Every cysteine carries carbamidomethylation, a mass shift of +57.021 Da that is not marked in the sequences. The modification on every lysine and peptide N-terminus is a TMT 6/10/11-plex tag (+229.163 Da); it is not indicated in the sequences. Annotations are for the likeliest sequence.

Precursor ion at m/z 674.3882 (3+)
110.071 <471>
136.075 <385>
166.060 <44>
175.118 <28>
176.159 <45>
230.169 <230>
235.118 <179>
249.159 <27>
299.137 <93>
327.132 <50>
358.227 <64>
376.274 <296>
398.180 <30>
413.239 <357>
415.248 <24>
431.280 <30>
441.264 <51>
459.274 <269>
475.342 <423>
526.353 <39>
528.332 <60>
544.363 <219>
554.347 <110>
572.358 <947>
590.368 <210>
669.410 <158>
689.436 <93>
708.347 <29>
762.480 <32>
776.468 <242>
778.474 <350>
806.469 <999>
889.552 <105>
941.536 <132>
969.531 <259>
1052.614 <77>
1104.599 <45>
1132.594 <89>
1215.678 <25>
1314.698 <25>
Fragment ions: 110.071 = immonium H | 136.075 = immonium Y | 230.169 = tag ion | 235.118 = int PH | 299.137 = int YY-CO | 327.132 = int YY | 358.227 = b1 | 376.274 = y1 | 398.180 = int PHY | 431.280 = a2 | 441.264 = b2-H2O | 459.274 = b2 | 475.342 = y2 | 544.363 = a3 | 554.347 = b3-H2O | 572.358 = b3 | 590.368 = y3 | 669.410 = b4 | 689.436 = y4 | 776.468 = y5 | 778.474 = a5 | 806.469 = b5 | 889.552 = y6 | 941.536 = a6 | 969.531 = b6 | 1052.614 = y7 | 1104.599 = a7 | 1132.594 = b7 | 1215.678 = y8 | 1314.698 = b9-H2O
Best hit: QTIPHYYLSVDVK
Assignment confidence: 99%
PTMs: only the fixed ones
Formula: C89[13C]8H151N19[15N]2O25
Theoretical neutral mass: 2020.1399 Da
Mass error: +1.4 ppm
Bonds covered: 12 of 12
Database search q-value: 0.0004
Taxon: Nematostella vectensis
Order taken from the database: none

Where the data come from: Organism(s): Nematostella vectensis. The sample: material: decellularized mesoglea (extracellular matrix). Digestion of the proteins employed trypsin. The mass spectrometer used for acquisition was Q Exactive.